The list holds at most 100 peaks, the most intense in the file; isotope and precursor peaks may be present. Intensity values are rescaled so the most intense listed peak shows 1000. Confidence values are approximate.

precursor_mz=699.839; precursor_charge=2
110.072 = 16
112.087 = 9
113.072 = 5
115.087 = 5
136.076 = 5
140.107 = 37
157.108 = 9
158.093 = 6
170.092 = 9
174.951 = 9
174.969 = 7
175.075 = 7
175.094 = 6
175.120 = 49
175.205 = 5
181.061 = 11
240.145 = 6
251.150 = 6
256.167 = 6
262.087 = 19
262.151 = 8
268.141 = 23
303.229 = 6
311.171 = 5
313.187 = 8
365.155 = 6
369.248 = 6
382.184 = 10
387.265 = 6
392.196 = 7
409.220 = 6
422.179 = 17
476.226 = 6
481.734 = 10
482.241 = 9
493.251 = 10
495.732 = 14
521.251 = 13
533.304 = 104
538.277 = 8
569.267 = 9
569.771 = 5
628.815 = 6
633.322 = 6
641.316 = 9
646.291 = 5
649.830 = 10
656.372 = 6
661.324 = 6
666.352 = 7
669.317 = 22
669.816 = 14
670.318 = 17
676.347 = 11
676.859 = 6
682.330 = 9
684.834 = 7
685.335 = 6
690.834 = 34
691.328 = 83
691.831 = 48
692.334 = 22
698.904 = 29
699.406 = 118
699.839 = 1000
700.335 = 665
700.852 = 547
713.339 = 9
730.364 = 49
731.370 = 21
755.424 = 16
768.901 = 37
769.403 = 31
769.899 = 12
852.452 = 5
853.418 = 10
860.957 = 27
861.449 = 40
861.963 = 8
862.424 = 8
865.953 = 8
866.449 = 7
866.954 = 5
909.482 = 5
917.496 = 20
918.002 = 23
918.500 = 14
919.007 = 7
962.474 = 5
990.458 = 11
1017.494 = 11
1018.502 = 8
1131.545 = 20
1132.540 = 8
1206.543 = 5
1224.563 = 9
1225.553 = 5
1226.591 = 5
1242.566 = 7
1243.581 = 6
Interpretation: [Gln->pyro-Glu]-QRNGVMPSHFSR
How sure: 99%
Competing matches: none found
Elemental formula: C59H91N21O17S
Bond coverage: 8 of 11
Species: Homo sapiens
Order taken from the database: Q1-R2, G4-V5, S8-H9
Fragment assignments: {"175.12": "y1", "262.15": "y2", "409.22": "y3", "633.32": "y5", "730.36": "y6", "1017.49": "y9", "1131.55": "y10", "268.14": "b2", "382.18": "b3", "538.28": "b5", "669.32": "b6", "990.46": "b9", "495.73": "b9++", "569.27": "b10++", "1224.56": "b11", "157.11": "y1-H2O", "158.09": "y1-NH3", "392.20": "y3-NH3", "713.34": "y6-NH3", "365.16": "b3-NH3", "422.18": "b4-NH3", "521.25": "b5-NH3", "1206.54": "b11-H2O", "240.15": "a2", "690.83": "precursor-H2O++", "691.33": "precursor-NH3++", "699.84": "precursor++", "110.07": "Imm-H", "112.09": "Imm-R-NH3", "569.77": "b10++ isotope", "670.32": "b6 isotope", "691.83": "precursor-NH3++ isotope", "692.33": "precursor-NH3++ 2nd isotope", "700.34": "precursor++ isotope", "731.37": "y6 isotope", "1018.50": "y9 isotope", "1132.54": "y10 isotope"}

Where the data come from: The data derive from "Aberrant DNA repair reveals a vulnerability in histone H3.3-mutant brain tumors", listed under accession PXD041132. Sample source (organism): Homo sapiens. Total extracts run on SDS-PAGE; histone and SNAP-H3.3 bands excised, propionylated, trypsin digested, C8 StageTip cleaned; C18 nanoLC 50-min gradient, Q Exactive HF DDA top10. Recorded for this sample: strain: U2OS; material: cells (histone gel bands from total extract). The proteins were cleaved with trypsin. Fragmentation: HCD; instrument: Q Exactive HF.